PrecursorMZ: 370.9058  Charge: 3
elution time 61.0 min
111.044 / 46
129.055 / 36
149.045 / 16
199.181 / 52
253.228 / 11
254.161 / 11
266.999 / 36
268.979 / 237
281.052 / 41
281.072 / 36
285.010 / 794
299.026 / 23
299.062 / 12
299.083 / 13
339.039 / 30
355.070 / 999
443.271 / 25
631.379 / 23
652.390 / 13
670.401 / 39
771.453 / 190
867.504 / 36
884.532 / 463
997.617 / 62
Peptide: IIPRIERTL, 90%; else LLLTRPVWL, 5%
Elemental formula: C50H91N15O13 | Mass error: +3.1 ppm | Matched intensity: 20% | Backbone bonds with an ion: 3 of 8 | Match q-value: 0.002 | Protein: V-type proton ATPase subunit D (ATP6V1D, Q9Y5K8) | Position in protein: 176-184 | Taxon: Homo sapiens | Measured neutral mass: 1109.696 Da | Order not shown by the fragments: P3-R4, I5-L9
Fragment matches (first sequence): 631.379 = y5, 884.532 = y7, 997.617 = y8, 867.504 = y7-NH3, 199.181 = a2

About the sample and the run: Taxon: Homo sapiens. Conditions of this sample: material: primary tumor tissue (colon); clinical group: colorectal adenocarcinoma; extract: HLA class I peptides (W6/32 immunoprecipitation). No enzymatic digestion preceded the measurement of these peptides. The experiment used Orbitrap Ascend as its mass spectrometer.